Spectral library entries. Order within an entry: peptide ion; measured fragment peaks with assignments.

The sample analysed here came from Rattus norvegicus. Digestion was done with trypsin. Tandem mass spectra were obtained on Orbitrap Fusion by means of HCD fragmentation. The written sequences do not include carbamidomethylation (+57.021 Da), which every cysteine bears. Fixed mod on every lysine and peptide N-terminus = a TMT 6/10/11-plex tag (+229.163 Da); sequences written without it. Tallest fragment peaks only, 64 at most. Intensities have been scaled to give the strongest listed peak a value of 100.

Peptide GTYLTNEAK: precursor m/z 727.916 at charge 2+
136.076; 8 <imm(Y)> / 173.149; 5 / 175.156; 4 / 176.160; 7 / 186.153; 9 / 188.160; 15 / 188.166; 3 / 216.098; 4 <internal TN>
218.150; 3 / 229.166; 3 / 230.170; 100 <cleaved tag> / 230.176; 5 / 237.123; 5 / 244.092; 3 <internal NE> / 248.181; 3 / 249.160; 3
259.197; 10 <a1> / 287.192; 21 <b1> / 316.218; 5 / 329.181; 2 <internal LTN> / 331.253; 2 / 344.213; 15 / 360.245; 28 <a2> / 370.230; 5 <b2-H2O>
376.276; 30 <y1> / 388.240; 44 <b2> / 415.288; 2 / 447.313; 26 <y2> / 464.416; 2 / 479.282; 3 / 505.297; 4 / 507.277; 6
523.308; 34 <a3> / 533.293; 6 <b3-H2O> / 551.303; 50 <b3> / 558.347; 2 <y3-H2O> / 576.356; 11 <y3> / 590.298; 3 / 636.393; 18 <a4> / 656.344; 3
664.387; 30 <b4> / 690.398; 10 <y4> / 721.406; 6 / 721.448; 3 / 737.441; 8 <a5> / 747.423; 10 <b5-H2O> / 765.435; 13 <b5> / 791.447; 14 <y5>
807.359; 3 / 851.481; 4 <a6> / 861.465; 3 <b6-H2O> / 879.478; 9 <b6> / 904.531; 5 <y6> / 964.501; 3 / 980.525; 8 <a7> / 1008.520; 13 <b7>
1079.553; 4 <b8> / 1097.566; 4 / 1279.677; 3 / 1282.694; 3 / 1296.701; 5 / 1297.696; 9 / 1300.705; 6 / 1591.845; 3
Assignment confidence: 99%